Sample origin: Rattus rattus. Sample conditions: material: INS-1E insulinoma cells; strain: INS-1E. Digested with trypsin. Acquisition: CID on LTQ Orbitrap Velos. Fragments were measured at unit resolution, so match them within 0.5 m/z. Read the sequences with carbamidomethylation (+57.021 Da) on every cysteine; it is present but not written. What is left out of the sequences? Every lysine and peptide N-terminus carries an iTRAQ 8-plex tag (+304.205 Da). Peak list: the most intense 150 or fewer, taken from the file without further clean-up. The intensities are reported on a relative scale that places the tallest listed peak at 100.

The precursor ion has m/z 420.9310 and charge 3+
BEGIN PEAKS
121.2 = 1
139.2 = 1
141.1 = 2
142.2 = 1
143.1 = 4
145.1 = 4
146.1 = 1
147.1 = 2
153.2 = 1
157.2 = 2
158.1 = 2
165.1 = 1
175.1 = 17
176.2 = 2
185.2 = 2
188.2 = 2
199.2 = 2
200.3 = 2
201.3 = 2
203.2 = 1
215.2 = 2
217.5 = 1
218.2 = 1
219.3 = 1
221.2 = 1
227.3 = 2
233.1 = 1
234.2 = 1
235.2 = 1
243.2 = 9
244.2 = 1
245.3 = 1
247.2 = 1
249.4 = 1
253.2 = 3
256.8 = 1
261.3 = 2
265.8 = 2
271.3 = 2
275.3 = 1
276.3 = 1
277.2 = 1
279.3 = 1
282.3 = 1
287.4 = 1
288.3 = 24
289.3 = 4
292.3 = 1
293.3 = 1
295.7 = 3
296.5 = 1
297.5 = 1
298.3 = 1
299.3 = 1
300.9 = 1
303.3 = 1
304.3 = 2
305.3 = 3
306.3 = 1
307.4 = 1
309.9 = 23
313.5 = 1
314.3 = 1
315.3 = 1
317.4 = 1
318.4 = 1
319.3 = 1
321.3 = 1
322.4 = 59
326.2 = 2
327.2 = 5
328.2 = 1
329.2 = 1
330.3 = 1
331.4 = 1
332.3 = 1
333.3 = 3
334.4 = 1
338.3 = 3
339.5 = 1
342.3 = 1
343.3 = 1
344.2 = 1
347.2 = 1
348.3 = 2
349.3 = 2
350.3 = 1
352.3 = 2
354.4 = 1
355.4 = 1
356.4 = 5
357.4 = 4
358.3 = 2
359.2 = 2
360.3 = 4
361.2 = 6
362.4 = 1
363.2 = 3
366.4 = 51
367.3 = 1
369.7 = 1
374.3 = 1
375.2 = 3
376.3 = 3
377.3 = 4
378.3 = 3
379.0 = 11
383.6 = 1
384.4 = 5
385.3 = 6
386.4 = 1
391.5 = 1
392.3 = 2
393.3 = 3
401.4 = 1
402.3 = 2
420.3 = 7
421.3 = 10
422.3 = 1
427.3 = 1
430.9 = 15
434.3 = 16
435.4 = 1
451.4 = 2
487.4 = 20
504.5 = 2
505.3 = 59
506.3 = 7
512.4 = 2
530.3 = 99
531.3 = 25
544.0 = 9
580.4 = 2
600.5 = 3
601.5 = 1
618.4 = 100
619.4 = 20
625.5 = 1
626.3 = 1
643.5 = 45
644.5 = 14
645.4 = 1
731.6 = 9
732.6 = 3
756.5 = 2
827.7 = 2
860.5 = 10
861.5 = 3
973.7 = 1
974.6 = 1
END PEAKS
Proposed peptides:
#1 EALLELLR: fairly confident
PTMs: only the fixed ones | Chemical formula: C50[13C]7H101N14[15N]O16 | Calculated mass: 1259.7756 Da | Cleavages seen: 7 of 7 | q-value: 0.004 | From protein: Bystin (Bysl, Q80WL2) | Position in protein: 398-405 | Observed mass: 1259.771 Da | Residues whose order the peaks leave open: none
Peaks accounted for:
| m/z | ion |
|---|---|
| 158.1 | y(1)-17 |
| 175.1 | y(1) |
| 265.8 | y(4)^2+ |
| 288.3 | y(2) |
| 309.9 | b(3)^2+ |
| 322.4 | y(5)^2+ |
| 366.4 | b(4)^2+ |
| 379.0 | y(6)^2+ |
| 430.9 | b(5)^2+ |
| 434.3 | b(1) |
| 435.4 | b(1) 13C |
| 487.4 | b(6)^2+ |
| 505.3 | b(2) |
| 506.3 | b(2) 13C |
| 530.3 | y(4) |
| 531.3 | y(4) 13C |
| 544.0 | b(7)^2+ |
| 600.5 | b(3)-18 |
| 601.5 | b(3)-18 13C |
| 618.4 | b(3) |
| 619.4 | b(3) 13C |
| 643.5 | y(5) |
| 644.5 | y(5) 13C |
| 731.6 | b(4) |
| 732.6 | b(4) 13C |
| 860.5 | b(5) |
| 861.5 | b(5) 13C |